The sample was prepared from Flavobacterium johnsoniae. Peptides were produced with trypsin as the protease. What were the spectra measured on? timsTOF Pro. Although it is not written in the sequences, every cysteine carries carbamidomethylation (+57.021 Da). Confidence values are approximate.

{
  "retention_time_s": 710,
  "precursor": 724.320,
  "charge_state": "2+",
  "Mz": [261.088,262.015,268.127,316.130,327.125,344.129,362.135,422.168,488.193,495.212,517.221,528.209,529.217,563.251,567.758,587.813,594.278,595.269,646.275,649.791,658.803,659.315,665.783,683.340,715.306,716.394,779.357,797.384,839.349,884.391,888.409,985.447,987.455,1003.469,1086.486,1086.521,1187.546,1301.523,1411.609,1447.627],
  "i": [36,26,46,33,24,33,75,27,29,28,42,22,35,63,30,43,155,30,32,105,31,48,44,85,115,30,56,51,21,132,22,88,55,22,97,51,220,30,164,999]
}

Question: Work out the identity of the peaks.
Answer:
- y7, 884.391
- y8 +T, 985.447
- y9 +T, 1086.486
- y10 +T, 1187.546
- y10 2+, 594.278
- y11 2+ +E, 658.803
- b2 +ME, 261.088
- b3 +T, 362.135
- b11, 1301.523
- y6-H2O, 779.357
- y11-H2O 2+, 649.791
- b3-H2O, 344.129
- precursor-H2O 2+, 715.306
- precursor, 1447.627

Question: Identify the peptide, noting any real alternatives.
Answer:
1) METTTSDYDKEK	high, 99%

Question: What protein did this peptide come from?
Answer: Chaperonin GroEL (groEL, A5FIV1), residues 353 to 364.

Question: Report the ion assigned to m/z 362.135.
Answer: The peak at m/z 362.135 is assigned to b3, which represents the first 3 residues (MET), charge 1+.

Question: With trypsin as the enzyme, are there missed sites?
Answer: 1, namely after K10.